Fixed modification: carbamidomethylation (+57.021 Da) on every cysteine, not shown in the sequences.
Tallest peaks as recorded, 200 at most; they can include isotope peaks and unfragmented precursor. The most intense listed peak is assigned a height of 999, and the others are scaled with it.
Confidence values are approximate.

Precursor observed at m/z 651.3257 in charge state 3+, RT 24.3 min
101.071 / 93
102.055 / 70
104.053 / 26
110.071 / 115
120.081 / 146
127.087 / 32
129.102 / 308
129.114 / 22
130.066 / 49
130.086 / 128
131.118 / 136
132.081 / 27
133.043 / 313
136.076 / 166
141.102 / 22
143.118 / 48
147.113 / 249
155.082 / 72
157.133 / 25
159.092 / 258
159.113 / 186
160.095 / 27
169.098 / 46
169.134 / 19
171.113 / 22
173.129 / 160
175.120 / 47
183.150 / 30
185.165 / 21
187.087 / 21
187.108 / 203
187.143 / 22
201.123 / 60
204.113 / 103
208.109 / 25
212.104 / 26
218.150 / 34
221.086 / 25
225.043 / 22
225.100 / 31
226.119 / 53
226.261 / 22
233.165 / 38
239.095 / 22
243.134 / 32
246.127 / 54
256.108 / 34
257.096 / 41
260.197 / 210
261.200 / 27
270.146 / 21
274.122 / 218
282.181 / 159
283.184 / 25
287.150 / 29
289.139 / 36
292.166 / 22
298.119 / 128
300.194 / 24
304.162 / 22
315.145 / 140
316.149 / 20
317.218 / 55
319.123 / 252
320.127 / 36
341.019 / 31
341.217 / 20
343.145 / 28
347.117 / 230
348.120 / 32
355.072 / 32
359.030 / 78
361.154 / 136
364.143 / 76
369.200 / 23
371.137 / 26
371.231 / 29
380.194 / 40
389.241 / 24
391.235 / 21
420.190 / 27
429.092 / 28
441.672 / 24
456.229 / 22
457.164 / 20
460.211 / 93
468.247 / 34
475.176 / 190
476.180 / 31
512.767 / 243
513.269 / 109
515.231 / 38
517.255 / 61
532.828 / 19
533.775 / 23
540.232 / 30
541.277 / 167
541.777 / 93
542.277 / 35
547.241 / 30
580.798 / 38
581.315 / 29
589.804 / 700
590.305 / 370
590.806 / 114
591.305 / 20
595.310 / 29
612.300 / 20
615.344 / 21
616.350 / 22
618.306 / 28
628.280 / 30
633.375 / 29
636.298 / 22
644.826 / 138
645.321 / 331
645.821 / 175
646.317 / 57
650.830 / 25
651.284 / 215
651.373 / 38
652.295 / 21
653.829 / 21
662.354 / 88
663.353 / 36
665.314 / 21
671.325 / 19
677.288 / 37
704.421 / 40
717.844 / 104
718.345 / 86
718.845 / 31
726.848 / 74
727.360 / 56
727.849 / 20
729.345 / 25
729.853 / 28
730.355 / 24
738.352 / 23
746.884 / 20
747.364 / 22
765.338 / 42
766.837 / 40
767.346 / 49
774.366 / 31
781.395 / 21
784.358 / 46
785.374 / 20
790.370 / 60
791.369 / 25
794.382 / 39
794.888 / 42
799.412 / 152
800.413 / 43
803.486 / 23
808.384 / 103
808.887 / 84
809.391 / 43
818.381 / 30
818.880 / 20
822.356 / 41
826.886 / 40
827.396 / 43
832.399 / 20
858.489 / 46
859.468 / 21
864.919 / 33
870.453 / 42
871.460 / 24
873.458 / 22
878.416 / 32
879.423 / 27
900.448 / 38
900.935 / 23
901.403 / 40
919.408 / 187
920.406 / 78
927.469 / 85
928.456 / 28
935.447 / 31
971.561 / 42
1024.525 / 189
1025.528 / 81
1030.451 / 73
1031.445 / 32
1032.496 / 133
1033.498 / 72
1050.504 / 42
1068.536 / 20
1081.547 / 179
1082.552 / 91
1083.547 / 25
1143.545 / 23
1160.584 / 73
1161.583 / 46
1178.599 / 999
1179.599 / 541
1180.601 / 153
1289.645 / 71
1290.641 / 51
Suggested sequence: VSLCWQPGPGAHCLELK (0.90)
Modified residues: only the fixed ones
Molecular formula: C86H134N24O24S2
Calculated monoisotopic mass: 1950.9444 Da
Mass error: +5.6 ppm
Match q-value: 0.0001
Residues whose order the peaks leave open: V1-S2, C4-W5, C13-L14
Interpreted peaks: y1 (147.113), y2 (260.197), y3 (389.241), y5 (662.354), y6 (799.412), y7 (870.453), y8 (927.469), y9 (1024.525), y9^2+ (512.767), y10 (1081.547), y10^2+ (541.277), y11 (1178.599), y11^2+ (589.804), y12^2+ (653.829), y14^2+ (826.886), b2 (187.108), b3 (300.194), b6 (774.366), y1-H2O (129.102), y1-NH3 (130.086), y3-H2O (371.231), y11-H2O (1160.584), y11-H2O^2+ (580.798), y12-H2O^2+ (644.826), y13-NH3^2+ (738.352), y14-NH3^2+ (818.381), b2-H2O (169.098), b3-H2O (282.181), a2 (159.113), parent-H2O^3+ (645.321), internal-PG-CO (127.087), internal-PG (155.082), internal-SL-CO (173.129), internal-SL (201.123), internal-GPG (212.104), internal-QP (226.119), internal-LE (243.134), internal-LC-CO (246.127), internal-LC (274.122), internal-WQ-CO (287.150), internal-WQ (315.145), internal-CW-CO (319.123), internal-SLC-H2O (343.145), internal-CW (347.117), internal-SLC (361.154), internal-QPGP (380.194), internal-CWQ (475.176), internal-PGPGAH (517.255), immonium Q (101.071), immonium E (102.055), immonium H (110.071), immonium C(cam) (133.043), immonium W (159.092), immonium W 13C (160.095), y2 13C (261.200), b3-H2O 13C (283.184), internal-WQ 13C (316.149), internal-CW-CO 13C (320.127), internal-CW 13C (348.120), internal-CWQ 13C (476.180), y9^2+ 13C (513.269), y10^2+ 13C (541.777), y10^2+ 13C2 (542.277), y11^2+ 13C (590.305), y11^2+ 13C2 (590.806), y11^2+ 13C3 (591.305), y5 13C (663.353), y6 13C (800.413), y14-NH3^2+ 13C (818.880), y7 13C (871.460), y9 13C (1025.528), y10 13C (1082.552), y10 13C2 (1083.547), y11-H2O 13C (1161.583), y11 13C (1179.599), y11 13C2 (1180.601)

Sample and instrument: The digesting enzyme was trypsin. Instrument | Orbitrap Exploris 480.